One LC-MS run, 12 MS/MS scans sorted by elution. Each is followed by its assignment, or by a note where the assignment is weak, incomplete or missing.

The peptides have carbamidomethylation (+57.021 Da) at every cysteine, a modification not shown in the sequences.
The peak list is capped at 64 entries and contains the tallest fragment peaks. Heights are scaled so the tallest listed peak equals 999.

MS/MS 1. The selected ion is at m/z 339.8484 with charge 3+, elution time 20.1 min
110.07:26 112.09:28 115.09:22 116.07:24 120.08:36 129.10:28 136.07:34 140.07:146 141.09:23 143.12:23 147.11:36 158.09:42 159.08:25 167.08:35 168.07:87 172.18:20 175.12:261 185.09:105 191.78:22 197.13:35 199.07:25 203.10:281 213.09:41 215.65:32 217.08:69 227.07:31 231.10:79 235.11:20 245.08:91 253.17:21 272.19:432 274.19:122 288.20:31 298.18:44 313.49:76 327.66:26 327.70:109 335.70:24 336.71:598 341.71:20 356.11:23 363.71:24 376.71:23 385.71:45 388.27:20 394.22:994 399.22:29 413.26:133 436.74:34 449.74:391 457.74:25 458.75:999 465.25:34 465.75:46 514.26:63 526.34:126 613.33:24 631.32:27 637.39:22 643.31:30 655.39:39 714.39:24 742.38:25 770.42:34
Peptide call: TEDELRVR
Certainty: almost certain, 99%
Matched intensity: 77% | Cleavages seen: 7 of 7
Peak annotations:
110.07 26 ?
112.09 28 R-NH3 immonium
115.09 22 ?
116.07 24 ?
120.08 36 ?
129.10 28 ?
136.07 34 ?
140.07 146 ?
141.09 23 ?
143.12 23 ?
147.11 36 ?
158.09 42 y_1-NH3
159.08 25 ?
167.08 35 ?
168.07 87 ?
172.18 20 ?
175.12 261 y_1
185.09 105 ?
191.78 22 ?
197.13 35 ?
199.07 25 ?
203.10 281 a_2
213.09 41 b_2-H2O
215.65 32 y_3 2+
217.08 69 ED-CO internal
227.07 31 ED-H2O internal
231.10 79 b_2
235.11 20 ?
245.08 91 ED internal
253.17 21 ?
272.19 432 y_4 2+
274.19 122 y_2
288.20 31 ?
298.18 44 ?
313.49 76 ?
327.66 26 ?
327.70 109 y_5-H2O 2+
335.70 24 ?
336.71 598 y_5 2+
341.71 20 ?
356.11 23 ?
363.71 24 ?
376.71 23 ?
385.71 45 y_6-NH3 2+
388.27 20 ?
394.22 994 y_6 2+
399.22 29 ?
413.26 133 y_3-NH3
436.74 34 ?
449.74 391 y_7-H2O 2+
457.74 25 ?
458.75 999 y_7 2+
465.25 34 ?
465.75 46 ?
514.26 63 DELR internal
526.34 126 y_4-NH3
613.33 24 ?
631.32 27 ?
637.39 22 ?
643.31 30 ?
655.39 39 y_5-NH3
714.39 24 ?
742.38 25 ?
770.42 34 ?

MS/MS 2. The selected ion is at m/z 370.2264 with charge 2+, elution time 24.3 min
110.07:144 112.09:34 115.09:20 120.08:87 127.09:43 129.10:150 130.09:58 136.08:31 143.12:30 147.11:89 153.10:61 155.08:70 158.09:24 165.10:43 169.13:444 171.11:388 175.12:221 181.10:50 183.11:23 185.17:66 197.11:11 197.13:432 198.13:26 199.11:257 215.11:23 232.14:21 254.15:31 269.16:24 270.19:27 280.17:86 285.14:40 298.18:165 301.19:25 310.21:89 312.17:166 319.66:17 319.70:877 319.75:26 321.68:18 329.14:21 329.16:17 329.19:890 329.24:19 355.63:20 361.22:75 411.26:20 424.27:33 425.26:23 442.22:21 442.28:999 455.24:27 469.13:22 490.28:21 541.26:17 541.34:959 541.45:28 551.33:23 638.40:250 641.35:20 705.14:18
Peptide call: TPVLPGR
Certainty: almost certain, 99%
Matched intensity: 83% | Cleavages seen: 6 of 6 | Species: Mus musculus
Peak annotations:
110.07 144 ?
112.09 34 R-NH3 immonium
115.09 20 ?
120.08 87 ?
127.09 43 PG-CO internal
129.10 150 ?
130.09 58 ?
136.08 31 ?
143.12 30 ?
147.11 89 ?
153.10 61 ?
155.08 70 PG internal
158.09 24 y_1-NH3
165.10 43 ?
169.13 444 PV-CO internal
171.11 388 a_2
175.12 221 y_1
181.10 50 b_2-H2O
183.11 23 ?
185.17 66 ?
197.11 11 ?
197.13 432 PV internal
198.13 26 ?
199.11 257 b_2
215.11 23 y_2-NH3
232.14 21 y_2
254.15 31 ?
269.16 24 ?
270.19 27 ?
280.17 86 b_3-H2O
285.14 40 ?
298.18 165 b_3
301.19 25 ?
310.21 89 PVL internal
312.17 166 y_3-NH3
319.66 17 ?
319.70 877 y_6 2+
319.75 26 ?
321.68 18 ?
329.14 21 ?
329.16 17 ?
329.19 890 y_3
329.24 19 ?
355.63 20 ?
361.22 75 precursor-H2O 2+
411.26 20 ?
424.27 33 y_4-H2O
425.26 23 ?
442.22 21 ?
442.28 999 y_4
455.24 27 ?
469.13 22 ?
490.28 21 ?
541.26 17 ?
541.34 959 y_5
541.45 28 ?
551.33 23 ?
638.40 250 y_6
641.35 20 ?
705.14 18 ?

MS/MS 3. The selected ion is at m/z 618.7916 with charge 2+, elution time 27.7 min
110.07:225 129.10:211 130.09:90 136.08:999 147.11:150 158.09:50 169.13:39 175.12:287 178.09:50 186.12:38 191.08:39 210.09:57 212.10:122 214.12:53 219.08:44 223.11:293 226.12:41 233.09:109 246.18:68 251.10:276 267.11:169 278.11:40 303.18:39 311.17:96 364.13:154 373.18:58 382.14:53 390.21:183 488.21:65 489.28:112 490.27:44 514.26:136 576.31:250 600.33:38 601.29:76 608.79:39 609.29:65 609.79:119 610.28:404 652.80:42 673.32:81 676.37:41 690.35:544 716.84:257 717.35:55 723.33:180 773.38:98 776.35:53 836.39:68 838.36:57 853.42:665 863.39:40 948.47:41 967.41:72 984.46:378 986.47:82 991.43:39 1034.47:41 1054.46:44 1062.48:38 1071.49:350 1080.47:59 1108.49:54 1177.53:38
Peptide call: RIEDMMSQAR
Certainty: almost certain, 99%
Matched intensity: 18% | Cleavages seen: 8 of 9 | Species: Mus musculus
Peak annotations:
110.07 225 ?
129.10 211 ?
130.09 90 ?
136.08 999 ?
147.11 150 ?
158.09 50 y_1-NH3
169.13 39 ?
175.12 287 y_1
178.09 50 ?
186.12 38 ?
191.08 39 ?
210.09 57 ?
212.10 122 ?
214.12 53 ?
219.08 44 ?
223.11 293 ?
226.12 41 ?
233.09 109 ?
246.18 68 ?
251.10 276 ?
267.11 169 ?
278.11 40 ?
303.18 39 ?
311.17 96 ?
364.13 154 ?
373.18 58 ?
382.14 53 ?
390.21 183 ?
488.21 65 ?
489.28 112 ?
490.27 44 ?
514.26 136 b_4
576.31 250 ?
600.33 38 ?
601.29 76 ?
608.79 39 ?
609.29 65 ?
609.79 119 precursor-H2O 2+
610.28 404 precursor-NH3 2+
652.80 42 ?
673.32 81 ?
676.37 41 ?
690.35 544 ?
716.84 257 ?
717.35 55 ?
723.33 180 y_6
773.38 98 ?
776.35 53 b_6
836.39 68 ?
838.36 57 y_7
853.42 665 ?
863.39 40 b_7
948.47 41 ?
967.41 72 y_8
984.46 378 ?
986.47 82 ?
991.43 39 b_8
1034.47 41 a_9
1054.46 44 ?
1062.48 38 b_9
1071.49 350 ?
1080.47 59 y_9
1108.49 54 ?
1177.53 38 ?

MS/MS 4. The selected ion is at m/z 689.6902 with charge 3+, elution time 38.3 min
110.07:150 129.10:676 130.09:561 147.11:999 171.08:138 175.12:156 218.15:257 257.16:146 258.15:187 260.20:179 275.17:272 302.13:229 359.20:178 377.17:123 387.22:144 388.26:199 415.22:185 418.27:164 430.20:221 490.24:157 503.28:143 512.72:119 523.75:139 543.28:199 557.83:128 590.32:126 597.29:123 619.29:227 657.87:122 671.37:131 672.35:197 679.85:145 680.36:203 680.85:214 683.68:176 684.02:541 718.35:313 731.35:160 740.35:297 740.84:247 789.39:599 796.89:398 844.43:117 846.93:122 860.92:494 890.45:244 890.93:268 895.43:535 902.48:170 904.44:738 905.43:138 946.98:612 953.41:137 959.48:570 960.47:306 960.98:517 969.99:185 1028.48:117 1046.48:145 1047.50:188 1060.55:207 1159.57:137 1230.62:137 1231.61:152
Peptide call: RSHENEAEALRGEIQSLK
Certainty: highly likely, 90%
Matched intensity: 46% | Cleavages seen: 8 of 17
Peak annotations:
110.07 150 H immonium
129.10 676 y_1-H2O
130.09 561 y_1-NH3
147.11 999 y_1
171.08 138 ?
175.12 156 ?
218.15 257 ?
257.16 146 ?
258.15 187 ?
260.20 179 y_2
275.17 272 ?
302.13 229 ?
359.20 178 ?
377.17 123 b_6 2+
387.22 144 ?
388.26 199 ?
415.22 185 ?
418.27 164 ?
430.20 221 ?
490.24 157 ?
503.28 143 ?
512.72 119 b_9 2+
523.75 139 ?
543.28 199 ?
557.83 128 y_10 2+
590.32 126 ?
597.29 123 ?
619.29 227 ?
657.87 122 y_12 2+
671.37 131 ?
672.35 197 ?
679.85 145 ?
680.36 203 ?
680.85 214 ?
683.68 176 precursor-H2O 3+
684.02 541 precursor-NH3 3+
718.35 313 ?
731.35 160 b_13-H2O 2+
740.35 297 b_13 2+
740.84 247 ?
789.39 599 ?
796.89 398 b_14 2+
844.43 117 ?
846.93 122 ?
860.92 494 b_15 2+
890.45 244 ?
890.93 268 ?
895.43 535 b_16-H2O 2+
902.48 170 ?
904.44 738 b_16 2+
905.43 138 ?
946.98 612 y_17-H2O 2+
953.41 137 b_8
959.48 570 ?
960.47 306 ?
960.98 517 b_17 2+
969.99 185 ?
1028.48 117 ?
1046.48 145 ?
1047.50 188 ?
1060.55 207 ?
1159.57 137 ?
1230.62 137 ?
1231.61 152 ?
Probable co-eluting peptide: STETGLAVEMPSR, 2+, precursor 689.34. Ions: y_1 175.12, y_3 359.20, y_4 490.24, y_5 619.29, y_6 718.35, y_7 789.39, y_8 902.48

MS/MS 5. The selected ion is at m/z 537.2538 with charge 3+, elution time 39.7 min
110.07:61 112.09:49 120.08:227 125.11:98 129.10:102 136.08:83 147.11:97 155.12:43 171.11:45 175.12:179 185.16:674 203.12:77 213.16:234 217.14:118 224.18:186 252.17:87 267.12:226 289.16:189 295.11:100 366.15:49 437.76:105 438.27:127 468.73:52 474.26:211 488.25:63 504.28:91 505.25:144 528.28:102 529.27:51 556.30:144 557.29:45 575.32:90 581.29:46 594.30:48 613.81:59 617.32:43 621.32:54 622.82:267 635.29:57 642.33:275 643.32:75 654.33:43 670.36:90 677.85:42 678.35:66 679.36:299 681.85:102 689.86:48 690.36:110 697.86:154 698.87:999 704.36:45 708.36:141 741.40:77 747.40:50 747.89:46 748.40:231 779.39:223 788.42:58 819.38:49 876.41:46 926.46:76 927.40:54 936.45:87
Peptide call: KMDLM[Oxidation]VGDEASELR
Certainty: more likely than not, 80%
Alternative assignments: KM[Oxidation]DLMVGDEASELR - less likely, 10%
Localization is not certain.
Species: Homo sapiens
Peak annotations, assuming the first:
110.07 61 ?
112.09 49 R-NH3 immonium
120.08 227 ?
125.11 98 ?
129.10 102 ?
136.08 83 ?
147.11 97 ?
155.12 43 ?
171.11 45 ?
175.12 179 y_1
185.16 674 ?
203.12 77 ?
213.16 234 ?
217.14 118 ?
224.18 186 ?
252.17 87 ?
267.12 226 ?
289.16 189 ?
295.11 100 ?
366.15 49 ?
437.76 105 ?
438.27 127 ?
468.73 52 ?
474.26 211 ?
488.25 63 b_4
504.28 91 y_4
505.25 144 ?
528.28 102 ?
529.27 51 ?
556.30 144 ?
557.29 45 ?
575.32 90 y_5
581.29 46 ?
594.30 48 ?
613.81 59 ?
617.32 43 ?
621.32 54 ?
622.82 267 ?
635.29 57 b_5
642.33 275 ?
643.32 75 ?
654.33 43 ?
670.36 90 b_6-CH4SO
677.85 42 ?
678.35 66 ?
679.36 299 ?
681.85 102 ?
689.86 48 ?
690.36 110 ?
697.86 154 ?
698.87 999 ?
704.36 45 y_6
708.36 141 ?
741.40 77 ?
747.40 50 ?
747.89 46 ?
748.40 231 ?
779.39 223 ?
788.42 58 ?
819.38 49 y_7
876.41 46 y_8
926.46 76 ?
927.40 54 ?
936.45 87 ?

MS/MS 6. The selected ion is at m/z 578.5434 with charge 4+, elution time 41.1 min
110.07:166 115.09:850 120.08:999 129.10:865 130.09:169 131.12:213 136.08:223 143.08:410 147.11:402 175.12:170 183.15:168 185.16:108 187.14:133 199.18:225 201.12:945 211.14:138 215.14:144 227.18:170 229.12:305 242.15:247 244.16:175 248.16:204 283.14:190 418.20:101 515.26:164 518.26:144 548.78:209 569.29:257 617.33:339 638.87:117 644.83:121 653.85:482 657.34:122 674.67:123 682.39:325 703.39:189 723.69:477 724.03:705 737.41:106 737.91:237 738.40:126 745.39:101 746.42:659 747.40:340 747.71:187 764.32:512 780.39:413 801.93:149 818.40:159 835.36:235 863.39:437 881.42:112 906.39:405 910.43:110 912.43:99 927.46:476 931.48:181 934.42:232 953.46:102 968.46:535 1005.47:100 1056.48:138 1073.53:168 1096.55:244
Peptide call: AAFERESDVPLKSEEFEVTK
Certainty: almost certain, 99%
Matched intensity: 44% | Cleavages seen: 10 of 19 | Species: Mus musculus
Peak annotations:
110.07 166 ?
115.09 850 a_2
120.08 999 F immonium
129.10 865 y_1-H2O
130.09 169 y_1-NH3
131.12 213 ?
136.08 223 ?
143.08 410 b_2
147.11 402 y_1
175.12 170 ?
183.15 168 ?
185.16 108 ?
187.14 133 ?
199.18 225 ?
201.12 945 ?
211.14 138 ?
215.14 144 ?
227.18 170 ?
229.12 305 ?
242.15 247 ?
244.16 175 ?
248.16 204 y_2
283.14 190 ?
418.20 101 ?
515.26 164 ?
518.26 144 ?
548.78 209 y_9 2+
569.29 257 ?
617.33 339 ?
638.87 117 ?
644.83 121 ?
653.85 482 y_11 2+
657.34 122 ?
674.67 123 y_17 3+
682.39 325 ?
703.39 189 y_12 2+
723.69 477 y_18 3+
724.03 705 y_18 3+ isotope
737.41 106 ?
737.91 237 ?
738.40 126 ?
745.39 101 ?
746.42 659 ?
747.40 340 ?
747.71 187 ?
764.32 512 ?
780.39 413 b_14 2+
801.93 149 ?
818.40 159 ?
835.36 235 ?
863.39 437 ?
881.42 112 y_7
906.39 405 b_8
910.43 110 ?
912.43 99 ?
927.46 476 ?
931.48 181 ?
934.42 232 ?
953.46 102 ?
968.46 535 y_8
1005.47 100 b_9
1056.48 138 ?
1073.53 168 ?
1096.55 244 y_9

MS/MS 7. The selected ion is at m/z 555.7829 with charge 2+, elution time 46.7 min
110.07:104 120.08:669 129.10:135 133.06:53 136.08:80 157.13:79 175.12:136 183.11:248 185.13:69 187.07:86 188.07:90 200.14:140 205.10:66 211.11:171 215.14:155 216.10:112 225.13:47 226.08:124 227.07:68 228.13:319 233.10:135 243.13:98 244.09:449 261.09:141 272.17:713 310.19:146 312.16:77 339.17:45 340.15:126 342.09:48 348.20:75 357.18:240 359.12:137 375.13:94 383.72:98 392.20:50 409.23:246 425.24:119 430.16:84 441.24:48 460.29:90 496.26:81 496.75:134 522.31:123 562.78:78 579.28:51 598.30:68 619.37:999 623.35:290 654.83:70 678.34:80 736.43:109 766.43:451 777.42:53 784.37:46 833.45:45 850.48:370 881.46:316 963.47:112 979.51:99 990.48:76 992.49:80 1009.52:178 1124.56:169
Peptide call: MENLYTALR
Certainty: almost certain, 99%
Matched intensity: 15% | Cleavages seen: 6 of 8 | Species: Mus musculus
Peak annotations:
110.07 104 ?
120.08 669 ?
129.10 135 ?
133.06 53 ?
136.08 80 Y immonium
157.13 79 ?
175.12 136 y_1
183.11 248 ?
185.13 69 ?
187.07 86 ?
188.07 90 ?
200.14 140 ?
205.10 66 ?
211.11 171 ?
215.14 155 ?
216.10 112 ?
225.13 47 ?
226.08 124 ?
227.07 68 ?
228.13 319 ?
233.10 135 a_2
243.13 98 ?
244.09 449 ?
261.09 141 b_2
272.17 713 ?
310.19 146 ?
312.16 77 ?
339.17 45 ?
340.15 126 ?
342.09 48 ?
348.20 75 ?
357.18 240 ?
359.12 137 ?
375.13 94 b_3
383.72 98 ?
392.20 50 ?
409.23 246 ?
425.24 119 ?
430.16 84 ?
441.24 48 ?
460.29 90 y_4
496.26 81 ?
496.75 134 ?
522.31 123 ?
562.78 78 ?
579.28 51 ?
598.30 68 ?
619.37 999 ?
623.35 290 y_5
654.83 70 ?
678.34 80 ?
736.43 109 y_6
766.43 451 ?
777.42 53 ?
784.37 46 ?
833.45 45 y_7-NH3
850.48 370 y_7
881.46 316 ?
963.47 112 ?
979.51 99 y_8
990.48 76 ?
992.49 80 ?
1009.52 178 ?
1124.56 169 ?
Probable co-eluting peptide: LNELADQDFPLHPR, 3+, precursor 555.62. Ions: b_2 228.13, y_2 272.17, b_3 357.18, y_3 409.23, y_4 522.31, y_5 619.37, y_6 766.43, y_7 881.46, y_8 1009.52

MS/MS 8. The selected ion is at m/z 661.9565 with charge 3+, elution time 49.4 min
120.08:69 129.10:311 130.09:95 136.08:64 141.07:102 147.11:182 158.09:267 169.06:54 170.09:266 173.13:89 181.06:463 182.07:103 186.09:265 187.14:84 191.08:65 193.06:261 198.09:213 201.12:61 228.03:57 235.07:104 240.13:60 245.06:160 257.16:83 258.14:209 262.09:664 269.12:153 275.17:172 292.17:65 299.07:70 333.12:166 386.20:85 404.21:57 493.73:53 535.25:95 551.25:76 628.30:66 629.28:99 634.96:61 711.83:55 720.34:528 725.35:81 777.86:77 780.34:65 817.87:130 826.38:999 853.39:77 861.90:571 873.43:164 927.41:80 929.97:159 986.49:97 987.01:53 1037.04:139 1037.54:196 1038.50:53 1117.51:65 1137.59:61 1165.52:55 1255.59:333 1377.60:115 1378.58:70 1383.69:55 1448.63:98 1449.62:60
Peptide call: NM[Oxidation]APDLRQDFNMMEQK
Certainty: highly likely, 90%
Matched intensity: 54% | Cleavages seen: 10 of 15
Peak annotations:
120.08 69 F immonium
129.10 311 y_1-H2O
130.09 95 y_1-NH3
136.08 64 ?
141.07 102 ?
147.11 182 y_1
158.09 267 ?
169.06 54 ?
170.09 266 ?
173.13 89 ?
181.06 463 ?
182.07 103 ?
186.09 265 ?
187.14 84 ?
191.08 65 ?
193.06 261 ?
198.09 213 b_2-CH4SO
201.12 61 ?
228.03 57 ?
235.07 104 ?
240.13 60 ?
245.06 160 b_2-NH3
257.16 83 y_2-H2O
258.14 209 y_2-NH3
262.09 664 b_2
269.12 153 b_3-CH4SO
275.17 172 y_2
292.17 65 ?
299.07 70 ?
333.12 166 b_3
386.20 85 y_3-H2O
404.21 57 y_3
493.73 53 ?
535.25 95 y_4
551.25 76 y_13 3+
628.30 66 ?
629.28 99 ?
634.96 61 ?
711.83 55 y_11-NH3 2+
720.34 528 y_11 2+
725.35 81 ?
777.86 77 y_12 2+
780.34 65 y_6
817.87 130 y_13-NH3 2+
826.38 999 y_13 2+
853.39 77 y_14-NH3 2+
861.90 571 y_14 2+
873.43 164 ?
927.41 80 y_7
929.97 159 ?
986.49 97 ?
987.01 53 ?
1037.04 139 ?
1037.54 196 ?
1038.50 53 ?
1117.51 65 ?
1137.59 61 ?
1165.52 55 ?
1255.59 333 ?
1377.60 115 ?
1378.58 70 ?
1383.69 55 ?
1448.63 98 ?
1449.62 60 b_12

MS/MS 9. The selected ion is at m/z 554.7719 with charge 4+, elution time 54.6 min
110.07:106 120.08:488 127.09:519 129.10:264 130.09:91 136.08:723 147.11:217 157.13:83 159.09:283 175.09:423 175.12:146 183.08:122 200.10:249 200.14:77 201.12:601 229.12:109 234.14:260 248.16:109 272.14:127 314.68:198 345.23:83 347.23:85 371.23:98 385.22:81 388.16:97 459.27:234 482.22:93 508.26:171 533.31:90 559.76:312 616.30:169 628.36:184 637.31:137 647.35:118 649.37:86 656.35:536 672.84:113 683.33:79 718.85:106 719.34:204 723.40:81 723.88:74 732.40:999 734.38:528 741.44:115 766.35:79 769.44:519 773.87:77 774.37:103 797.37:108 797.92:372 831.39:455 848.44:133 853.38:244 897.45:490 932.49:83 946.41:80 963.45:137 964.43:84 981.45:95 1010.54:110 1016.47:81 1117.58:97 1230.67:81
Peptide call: AQLEGHAVQSTLQSEEWFR
Certainty: highly likely, 90%
Matched intensity: 16% | Cleavages seen: 7 of 18
Peak annotations:
110.07 106 H immonium
120.08 488 F immonium
127.09 519 ?
129.10 264 ?
130.09 91 ?
136.08 723 ?
147.11 217 ?
157.13 83 ?
159.09 283 W immonium
175.09 423 ?
175.12 146 y_1
183.08 122 b_2-NH3
200.10 249 b_2
200.14 77 ?
201.12 601 ?
229.12 109 ?
234.14 260 ?
248.16 109 ?
272.14 127 ?
314.68 198 ?
345.23 83 ?
347.23 85 ?
371.23 98 ?
385.22 81 ?
388.16 97 ?
459.27 234 ?
482.22 93 b_5-NH3
508.26 171 y_3
533.31 90 ?
559.76 312 ?
616.30 169 ?
628.36 184 ?
637.31 137 y_4
647.35 118 ?
649.37 86 ?
656.35 536 ?
672.84 113 ?
683.33 79 ?
718.85 106 ?
719.34 204 ?
723.40 81 ?
723.88 74 ?
732.40 999 ?
734.38 528 ?
741.44 115 ?
766.35 79 y_5
769.44 519 ?
773.87 77 ?
774.37 103 ?
797.37 108 ?
797.92 372 ?
831.39 455 ?
848.44 133 ?
853.38 244 y_6
897.45 490 ?
932.49 83 ?
946.41 80 ?
963.45 137 ?
964.43 84 ?
981.45 95 y_7
1010.54 110 ?
1016.47 81 ?
1117.58 97 ?
1230.67 81 ?

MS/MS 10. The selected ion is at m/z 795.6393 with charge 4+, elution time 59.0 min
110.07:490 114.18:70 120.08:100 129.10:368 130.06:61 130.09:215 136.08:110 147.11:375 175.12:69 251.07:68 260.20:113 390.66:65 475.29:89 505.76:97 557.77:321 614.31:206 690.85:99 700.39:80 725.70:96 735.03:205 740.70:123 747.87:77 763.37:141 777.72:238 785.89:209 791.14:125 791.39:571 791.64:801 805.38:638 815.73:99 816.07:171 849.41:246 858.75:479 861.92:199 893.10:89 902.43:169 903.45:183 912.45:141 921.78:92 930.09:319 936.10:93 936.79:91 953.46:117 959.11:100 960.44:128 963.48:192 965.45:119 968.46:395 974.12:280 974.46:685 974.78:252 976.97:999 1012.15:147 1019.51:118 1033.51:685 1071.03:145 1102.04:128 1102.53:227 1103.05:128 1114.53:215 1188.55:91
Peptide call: YRYERLEEQLNDLTELHQNEMTNLK
Certainty: almost certain, 99%
Matched intensity: 79% | Cleavages seen: 16 of 24
Peak annotations:
110.07 490 H immonium
114.18 70 ?
120.08 100 ?
129.10 368 y_1-H2O
130.06 61 ?
130.09 215 y_1-NH3
136.08 110 Y immonium
147.11 375 y_1
175.12 69 ?
251.07 68 ?
260.20 113 y_2
390.66 65 ?
475.29 89 y_4
505.76 97 b_7 2+
557.77 321 y_9 2+
614.31 206 y_10 2+
690.85 99 b_10 2+
700.39 80 ?
725.70 96 ?
735.03 205 b_17 3+
740.70 123 ?
747.87 77 b_11 2+
763.37 141 ?
777.72 238 b_18 3+
785.89 209 y_13 2+
791.14 125 precursor-H2O 4+
791.39 571 precursor-NH3 4+
791.64 801 precursor-NH3 4+ isotope
805.38 638 b_12 2+
815.73 99 b_19 3+
816.07 171 b_19 3+ isotope
849.41 246 y_7
858.75 479 b_20 3+
861.92 199 b_13 2+
893.10 89 ?
902.43 169 b_21 3+
903.45 183 b_14-H2O 2+
912.45 141 b_14 2+
921.78 92 ?
930.09 319 ?
936.10 93 b_22 3+
936.79 91 ?
953.46 117 ?
959.11 100 ?
960.44 128 y_8-NH3
963.48 192 ?
965.45 119 ?
968.46 395 b_15-NH3 2+
974.12 280 b_23 3+
974.46 685 b_23 3+ isotope
974.78 252 ?
976.97 999 b_15 2+
1012.15 147 ?
1019.51 118 ?
1033.51 685 b_16 2+
1071.03 145 ?
1102.04 128 b_17 2+
1102.53 227 b_17 2+ isotope
1103.05 128 ?
1114.53 215 y_9
1188.55 91 ?

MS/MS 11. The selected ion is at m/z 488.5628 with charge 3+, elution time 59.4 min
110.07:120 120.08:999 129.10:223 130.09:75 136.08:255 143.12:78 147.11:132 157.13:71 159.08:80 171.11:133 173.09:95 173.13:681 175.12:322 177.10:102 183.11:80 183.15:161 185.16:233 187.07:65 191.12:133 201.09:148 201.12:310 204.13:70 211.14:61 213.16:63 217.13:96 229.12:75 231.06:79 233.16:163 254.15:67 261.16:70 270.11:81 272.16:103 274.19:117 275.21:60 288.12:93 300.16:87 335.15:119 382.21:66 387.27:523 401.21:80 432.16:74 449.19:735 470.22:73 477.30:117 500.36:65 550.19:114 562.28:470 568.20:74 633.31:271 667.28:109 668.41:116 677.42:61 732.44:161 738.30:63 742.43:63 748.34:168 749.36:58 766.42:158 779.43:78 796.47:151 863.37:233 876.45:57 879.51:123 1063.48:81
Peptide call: SLAESIDDALNCR
Certainty: almost certain, 99%
Matched intensity: 40% | Cleavages seen: 10 of 12
Peak annotations:
110.07 120 ?
120.08 999 ?
129.10 223 ?
130.09 75 ?
136.08 255 ?
143.12 78 ?
147.11 132 ?
157.13 71 ?
159.08 80 ?
171.11 133 ?
173.09 95 ?
173.13 681 a_2
175.12 322 y_1
177.10 102 ?
183.11 80 b_2-H2O
183.15 161 ?
185.16 233 ?
187.07 65 ?
191.12 133 ?
201.09 148 ?
201.12 310 b_2
204.13 70 ?
211.14 61 ?
213.16 63 ?
217.13 96 ?
229.12 75 ?
231.06 79 ?
233.16 163 ?
254.15 67 b_3-H2O
261.16 70 ?
270.11 81 AES-H2O internal
272.16 103 b_3
274.19 117 ?
275.21 60 ?
288.12 93 AES internal
300.16 87 DAL internal
335.15 119 y_2
382.21 66 ?
387.27 523 ?
401.21 80 b_4
432.16 74 y_3-NH3
449.19 735 y_3
470.22 73 b_5-H2O
477.30 117 ?
500.36 65 ?
550.19 114 ?
562.28 470 y_4
568.20 74 ?
633.31 271 y_5
667.28 109 ?
668.41 116 ?
677.42 61 ?
732.44 161 ?
738.30 63 ?
742.43 63 ?
748.34 168 y_6
749.36 58 ?
766.42 158 ?
779.43 78 ?
796.47 151 ?
863.37 233 y_7
876.45 57 ?
879.51 123 ?
1063.48 81 y_9

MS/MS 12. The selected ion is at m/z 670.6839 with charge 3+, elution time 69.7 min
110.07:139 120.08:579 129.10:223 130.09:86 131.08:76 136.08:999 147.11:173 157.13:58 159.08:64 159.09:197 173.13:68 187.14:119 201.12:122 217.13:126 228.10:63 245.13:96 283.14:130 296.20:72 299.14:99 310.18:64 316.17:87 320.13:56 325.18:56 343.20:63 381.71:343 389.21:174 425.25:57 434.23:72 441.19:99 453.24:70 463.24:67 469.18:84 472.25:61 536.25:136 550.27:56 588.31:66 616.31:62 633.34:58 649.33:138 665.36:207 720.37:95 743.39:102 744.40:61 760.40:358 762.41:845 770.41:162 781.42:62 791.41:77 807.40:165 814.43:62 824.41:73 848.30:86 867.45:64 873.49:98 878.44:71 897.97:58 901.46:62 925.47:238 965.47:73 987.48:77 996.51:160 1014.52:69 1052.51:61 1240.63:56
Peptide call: LSLAAAAGDPFAYPGAGGLYK
Certainty: highly likely, 90%
Matched intensity: 57% | Cleavages seen: 9 of 20
Peak annotations:
110.07 139 ?
120.08 579 F immonium
129.10 223 y_1-H2O
130.09 86 y_1-NH3
131.08 76 ?
136.08 999 Y immonium
147.11 173 y_1
157.13 58 ?
159.08 64 ?
159.09 197 ?
173.13 68 a_2
187.14 119 ?
201.12 122 b_2
217.13 126 PF-CO internal
228.10 63 ?
245.13 96 PF internal
283.14 130 ?
296.20 72 b_3-H2O
299.14 99 ?
310.18 64 y_2
316.17 87 PFA internal
320.13 56 ?
325.18 56 ?
343.20 63 SLAA internal
381.71 343 y_8 2+
389.21 174 ?
425.25 57 ?
434.23 72 ?
441.19 99 ?
453.24 70 PGAGGL internal
463.24 67 y_9 2+
469.18 84 ?
472.25 61 ?
536.25 136 ?
550.27 56 ?
588.31 66 ?
616.31 62 ?
633.34 58 ?
649.33 138 ?
665.36 207 y_7
720.37 95 ?
743.39 102 ?
744.40 61 ?
760.40 358 ?
762.41 845 y_8
770.41 162 b_9
781.42 62 ?
791.41 77 ?
807.40 165 ?
814.43 62 ?
824.41 73 ?
848.30 86 ?
867.45 64 b_10
873.49 98 ?
878.44 71 ?
897.97 58 ?
901.46 62 ?
925.47 238 y_9
965.47 73 ?
987.48 77 ?
996.51 160 y_10
1014.52 69 b_11
1052.51 61 ?
1240.63 56 y_12

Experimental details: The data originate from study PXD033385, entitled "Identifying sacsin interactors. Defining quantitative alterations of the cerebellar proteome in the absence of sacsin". The study covers Homo sapiens and Mus musculus. Experimental condition: strain: C57BL/6; material: cerebellum; genotype: Sacs knockout; extract: whole tissue lysate (8 M urea); method: Orbitrap Exploris 480. Peptides were produced with trypsin as the protease. Fragmentation | HCD.